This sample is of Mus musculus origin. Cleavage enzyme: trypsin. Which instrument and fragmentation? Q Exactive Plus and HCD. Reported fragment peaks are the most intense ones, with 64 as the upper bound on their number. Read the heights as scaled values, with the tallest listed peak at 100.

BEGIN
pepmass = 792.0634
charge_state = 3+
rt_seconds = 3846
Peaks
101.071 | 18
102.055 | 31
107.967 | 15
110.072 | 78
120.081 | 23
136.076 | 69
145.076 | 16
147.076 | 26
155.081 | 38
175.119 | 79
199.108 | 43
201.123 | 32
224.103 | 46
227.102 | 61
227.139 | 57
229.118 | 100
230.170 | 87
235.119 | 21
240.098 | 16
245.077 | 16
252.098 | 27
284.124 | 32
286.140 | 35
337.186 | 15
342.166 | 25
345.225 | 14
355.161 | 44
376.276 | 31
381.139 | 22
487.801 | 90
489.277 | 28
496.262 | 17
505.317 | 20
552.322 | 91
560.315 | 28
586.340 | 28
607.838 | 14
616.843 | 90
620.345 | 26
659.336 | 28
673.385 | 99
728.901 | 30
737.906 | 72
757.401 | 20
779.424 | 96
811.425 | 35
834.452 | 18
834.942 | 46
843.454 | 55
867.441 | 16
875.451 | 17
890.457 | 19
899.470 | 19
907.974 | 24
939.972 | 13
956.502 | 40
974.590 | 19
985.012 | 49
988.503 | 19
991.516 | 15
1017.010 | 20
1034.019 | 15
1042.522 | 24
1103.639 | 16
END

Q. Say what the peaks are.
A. 175.119 = y1, 345.225 = y3, 489.277 = y5, 560.315 = y6, 974.590 = y8, 487.801 = y8++, 1103.639 = y9, 552.322 = y9++, 616.843 = y10++, 673.385 = y11++, 737.906 = y12++, 811.425 = y13++, 875.451 = y14++, 939.972 = y15++, 988.503 = y16++, 1017.010 = y17++, 227.139 = b2, 342.166 = b3, 607.838 = y10-H2O++, 728.901 = y12-H2O++, 779.424 = y13-CH4SO++, 843.454 = y14-CH4SO++, 907.974 = y15-CH4SO++, 956.502 = y16-CH4SO++, 985.012 = y17-CH4SO++, 284.124 = internal GPE, 286.140 = internal LDG, 355.161 = internal PEQ, 101.071 = Q immonium, 102.055 = E immonium, 230.170 = whole tag

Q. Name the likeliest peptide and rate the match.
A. [Acetyl]-ALDGPEQM[Oxidation]ELEEGK[TMT6plex]AGSGLR [near certain]

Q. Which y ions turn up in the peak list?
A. y1, y3, y5, y6, y8, y9, y10, y11, y12, y13, y14, y15, y16 and y17.

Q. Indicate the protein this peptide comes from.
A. 26S proteasome regulatory subunit 8 (Psmc5, P62196), residues 2 to 21.

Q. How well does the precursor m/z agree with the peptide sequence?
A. The calculated value is m/z 792.0634, and the resulting error is -0.1 ppm.